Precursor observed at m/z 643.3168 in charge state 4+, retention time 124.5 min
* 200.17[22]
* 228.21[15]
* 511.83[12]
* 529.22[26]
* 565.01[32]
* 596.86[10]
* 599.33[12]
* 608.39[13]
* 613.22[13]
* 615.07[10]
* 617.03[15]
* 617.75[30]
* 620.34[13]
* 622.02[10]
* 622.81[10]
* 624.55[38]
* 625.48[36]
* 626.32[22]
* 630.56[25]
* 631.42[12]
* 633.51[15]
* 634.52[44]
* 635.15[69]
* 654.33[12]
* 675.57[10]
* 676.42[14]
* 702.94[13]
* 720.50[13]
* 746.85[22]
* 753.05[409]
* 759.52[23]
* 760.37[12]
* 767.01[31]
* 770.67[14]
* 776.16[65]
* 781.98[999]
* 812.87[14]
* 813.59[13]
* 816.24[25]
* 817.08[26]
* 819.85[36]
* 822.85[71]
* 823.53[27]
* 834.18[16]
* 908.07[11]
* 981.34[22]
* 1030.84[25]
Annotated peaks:
mz,ion
529.22,y5
759.52,y13++
816.24,y14++ +L
767.01,b14++
200.17,a2
Call: NLSPVVSNELLEQAFSQFGPVEK + a calcium ion in place of two protons (+37.947 Da) (site open) (40%)
Measured neutral mass: 2569.238 Da

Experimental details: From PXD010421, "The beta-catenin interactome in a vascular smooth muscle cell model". The sample analysed here came from Rattus norvegicus. Sample details: strain: A10 (ATCC CRL-1476); material: aortic vascular smooth muscle cells; medium: high glucose DMEM with 10% fetal bovine serum; treatment: rabbit serum control pull-down; extract: immunoprecipitate eluate. enzyme=trypsin. Tandem mass spectra were obtained on LTQ Orbitrap Elite by means of CID fragmentation. The fragment scans are low resolution (about ±0.5 m/z).